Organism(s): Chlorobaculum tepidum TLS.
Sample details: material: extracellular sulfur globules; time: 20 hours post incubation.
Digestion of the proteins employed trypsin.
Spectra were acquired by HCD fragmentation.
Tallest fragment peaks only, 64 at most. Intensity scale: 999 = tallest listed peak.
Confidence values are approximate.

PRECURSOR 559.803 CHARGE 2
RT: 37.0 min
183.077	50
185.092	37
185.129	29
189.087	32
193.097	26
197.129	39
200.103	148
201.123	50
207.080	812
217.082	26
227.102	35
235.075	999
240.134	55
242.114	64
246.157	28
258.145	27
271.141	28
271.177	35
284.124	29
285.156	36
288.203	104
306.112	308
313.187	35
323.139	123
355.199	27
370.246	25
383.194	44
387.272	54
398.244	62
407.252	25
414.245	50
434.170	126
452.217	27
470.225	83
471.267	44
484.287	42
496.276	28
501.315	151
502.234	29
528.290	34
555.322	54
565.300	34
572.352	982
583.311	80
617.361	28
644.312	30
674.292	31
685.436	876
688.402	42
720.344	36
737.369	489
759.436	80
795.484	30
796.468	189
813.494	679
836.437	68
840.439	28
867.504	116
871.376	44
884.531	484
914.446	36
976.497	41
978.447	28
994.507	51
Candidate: M(+31.99)AAQIANVLR, medium, 80%
Precursor neutral mass: 1117.591 Da
Labelled peaks:
183.077	50 <n/a>
185.092	37 <n/a>
185.129	29 <internal IA>
189.087	32 <n/a>
193.097	26 <n/a>
197.129	39 <n/a>
200.103	148 <internal AQ>
201.123	50 <n/a>
207.080	812 <a2>
217.082	26 <n/a>
227.102	35 <n/a>
235.075	999 <b2>
240.134	55 <n/a>
242.114	64 <n/a>
246.157	28 <n/a>
258.145	27 <n/a>
271.141	28 <internal AAQ>
271.177	35 <y2-NH3>
284.124	29 <n/a>
285.156	36 <internal ANV>
288.203	104 <y2>
306.112	308 <b3>
313.187	35 <internal AQI>
323.139	123 <n/a>
355.199	27 <n/a>
370.246	25 <y3-NH3>
383.194	44 <n/a>
387.272	54 <y3>
398.244	62 <n/a>
407.252	25 <y7++>
414.245	50 <n/a>
434.170	126 <b4>
452.217	27 <n/a>
470.225	83 <n/a>
471.267	44 <n/a>
484.287	42 <y4-NH3>
496.276	28 <n/a>
501.315	151 <y4>
502.234	29 <n/a>
528.290	34 <n/a>
555.322	54 <y5-NH3>
565.300	34 <n/a>
572.352	982 <y5>
583.311	80 <n/a>
617.361	28 <n/a>
644.312	30 <n/a>
674.292	31 <n/a>
685.436	876 <y6>
688.402	42 <n/a>
720.344	36 <n/a>
737.369	489 <n/a>
759.436	80 <n/a>
795.484	30 <n/a>
796.468	189 <y7-NH3>
813.494	679 <y7>
836.437	68 <n/a>
840.439	28 <n/a>
867.504	116 <y8-NH3>
871.376	44 <n/a>
884.531	484 <y8>
914.446	36 <n/a>
976.497	41 <n/a>
978.447	28 <n/a>
994.507	51 <n/a>